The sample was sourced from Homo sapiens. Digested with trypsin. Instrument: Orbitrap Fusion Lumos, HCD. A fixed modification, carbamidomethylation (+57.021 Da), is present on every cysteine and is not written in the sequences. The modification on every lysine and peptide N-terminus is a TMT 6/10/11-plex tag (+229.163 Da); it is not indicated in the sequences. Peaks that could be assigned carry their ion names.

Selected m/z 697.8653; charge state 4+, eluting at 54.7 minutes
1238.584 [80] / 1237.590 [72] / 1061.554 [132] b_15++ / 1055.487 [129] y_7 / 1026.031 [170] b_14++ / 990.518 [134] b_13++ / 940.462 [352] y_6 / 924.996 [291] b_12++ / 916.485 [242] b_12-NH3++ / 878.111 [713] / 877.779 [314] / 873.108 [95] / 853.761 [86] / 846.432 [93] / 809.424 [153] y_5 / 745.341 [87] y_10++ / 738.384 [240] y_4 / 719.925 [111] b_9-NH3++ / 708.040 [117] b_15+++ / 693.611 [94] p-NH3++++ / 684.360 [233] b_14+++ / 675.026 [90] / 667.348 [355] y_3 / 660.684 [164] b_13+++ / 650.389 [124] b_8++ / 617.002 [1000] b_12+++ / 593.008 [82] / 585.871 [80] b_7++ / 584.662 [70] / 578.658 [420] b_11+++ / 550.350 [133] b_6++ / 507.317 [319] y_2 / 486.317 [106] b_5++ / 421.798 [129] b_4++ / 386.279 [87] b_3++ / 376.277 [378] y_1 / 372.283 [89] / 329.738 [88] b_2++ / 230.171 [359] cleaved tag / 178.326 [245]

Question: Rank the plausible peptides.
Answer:
1. AKLAEQAERYDDMAACMK | 0.99

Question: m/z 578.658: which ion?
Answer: m/z 578.658: b_11+++, the first 11 residues (AKLAEQAERYD), charge 3+.

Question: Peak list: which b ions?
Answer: b2, b3, b4, b5, b6, b7, b8, b11, b12, b13, b14 and b15.

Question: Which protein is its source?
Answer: 14-3-3 protein zeta/delta (YWHAZ, P63104), residues 10 to 27.